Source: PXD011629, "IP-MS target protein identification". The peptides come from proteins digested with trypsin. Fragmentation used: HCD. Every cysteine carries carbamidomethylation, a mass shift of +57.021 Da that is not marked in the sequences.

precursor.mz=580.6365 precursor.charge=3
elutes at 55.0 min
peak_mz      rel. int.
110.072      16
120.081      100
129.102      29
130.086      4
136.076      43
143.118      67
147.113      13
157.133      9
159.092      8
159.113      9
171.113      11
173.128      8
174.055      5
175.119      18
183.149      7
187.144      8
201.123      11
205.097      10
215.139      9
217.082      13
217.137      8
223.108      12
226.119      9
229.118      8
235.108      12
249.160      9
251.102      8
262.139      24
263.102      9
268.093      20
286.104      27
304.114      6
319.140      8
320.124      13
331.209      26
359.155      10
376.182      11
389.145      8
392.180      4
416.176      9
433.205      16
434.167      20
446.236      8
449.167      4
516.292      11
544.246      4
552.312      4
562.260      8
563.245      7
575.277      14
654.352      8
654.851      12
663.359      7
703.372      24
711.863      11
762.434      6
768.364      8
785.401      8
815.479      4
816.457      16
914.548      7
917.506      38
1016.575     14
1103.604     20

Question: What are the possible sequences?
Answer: {"GIFN[Deamidated]GFSVTLKEDGVR": 0.98}

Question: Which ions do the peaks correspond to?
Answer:
120.081 → immonium F
143.118 → a2
171.113 → b2
173.128 → int. VT-CO
175.119 → y1
187.144 → int. TL-CO
201.123 → int. VT
205.097 → int. GF
215.139 → int. TL
235.108 → int. FS
263.102 → int. FN[Deamidated]
320.124 → int. FN[Deamidated]G
331.209 → y3
416.176 → b4-NH3
433.205 → b4
446.236 → y4
552.312 → y10^2+
575.277 → y5
654.352 → y12^2+
654.851 → y12^2+ isotope
703.372 → y6
711.863 → y13^2+
785.401 → y14^2+
816.457 → y7
917.506 → y8
1016.575 → y9
1103.604 → y10

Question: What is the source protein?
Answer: Solute carrier family 25 member 3 (SLC25A3, Q00325, Homo sapiens), residues 102 to 117.

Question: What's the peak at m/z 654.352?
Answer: Ion: y12^2+. m/z: 654.352. Corresponds to the last 12 residues (GFSVTLKEDGVR), charge 2+.